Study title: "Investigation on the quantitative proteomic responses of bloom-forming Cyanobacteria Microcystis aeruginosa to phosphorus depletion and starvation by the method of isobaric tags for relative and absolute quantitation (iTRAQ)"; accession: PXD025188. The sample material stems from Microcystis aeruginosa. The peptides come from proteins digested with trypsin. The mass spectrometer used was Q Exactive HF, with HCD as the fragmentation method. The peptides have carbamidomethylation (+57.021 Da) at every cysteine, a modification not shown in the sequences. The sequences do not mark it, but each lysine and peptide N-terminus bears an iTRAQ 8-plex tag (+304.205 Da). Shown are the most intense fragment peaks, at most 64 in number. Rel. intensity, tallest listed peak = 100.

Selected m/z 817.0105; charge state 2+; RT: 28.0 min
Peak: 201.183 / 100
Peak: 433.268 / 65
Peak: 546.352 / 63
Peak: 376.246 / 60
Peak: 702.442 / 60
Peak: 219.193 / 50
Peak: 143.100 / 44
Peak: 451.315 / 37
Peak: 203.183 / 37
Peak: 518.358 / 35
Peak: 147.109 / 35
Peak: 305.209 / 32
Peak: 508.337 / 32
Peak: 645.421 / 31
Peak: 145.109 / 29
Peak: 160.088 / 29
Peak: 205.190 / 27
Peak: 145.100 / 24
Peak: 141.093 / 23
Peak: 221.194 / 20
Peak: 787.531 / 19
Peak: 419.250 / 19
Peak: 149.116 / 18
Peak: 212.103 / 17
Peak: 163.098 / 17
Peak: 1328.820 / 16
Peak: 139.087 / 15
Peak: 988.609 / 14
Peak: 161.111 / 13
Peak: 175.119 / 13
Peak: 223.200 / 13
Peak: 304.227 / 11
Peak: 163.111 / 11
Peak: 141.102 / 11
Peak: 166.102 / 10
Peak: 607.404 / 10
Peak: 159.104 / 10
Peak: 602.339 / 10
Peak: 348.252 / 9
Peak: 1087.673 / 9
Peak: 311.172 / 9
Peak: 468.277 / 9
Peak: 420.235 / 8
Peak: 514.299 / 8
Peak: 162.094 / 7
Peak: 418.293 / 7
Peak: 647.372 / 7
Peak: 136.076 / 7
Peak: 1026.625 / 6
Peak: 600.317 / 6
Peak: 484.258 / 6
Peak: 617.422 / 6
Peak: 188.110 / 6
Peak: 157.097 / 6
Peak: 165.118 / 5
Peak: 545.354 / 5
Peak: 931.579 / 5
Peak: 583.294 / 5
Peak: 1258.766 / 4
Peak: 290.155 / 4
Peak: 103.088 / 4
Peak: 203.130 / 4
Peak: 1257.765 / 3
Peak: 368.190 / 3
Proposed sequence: AGIVGLPNVGK
P(correct): 99%
Monoisotopic mass: 1632.0184 Da; Mass error: -7.3 ppm; Share of listed intensity explained: 40%; Cleavages seen: 8 of 10; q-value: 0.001; Organism: Microcystis aeruginosa; Precursor neutral mass: 1632.006 Da
Fragment matches: 305.21 = whole tag; 311.17 = internal PNV; 348.25 = a1; 368.19 = internal PNVG; 376.25 = b1; 433.27 = b2; 451.32 = y1; 508.34 = y2; 518.36 = a3; 546.35 = b3; 607.40 = y3; 617.42 = a4; 645.42 = b4; 702.44 = b5; 931.58 = y6; 988.61 = y7; 1026.63 = b8; 1087.67 = y8; 1257.77 = y10; 1258.77 = y10 iso1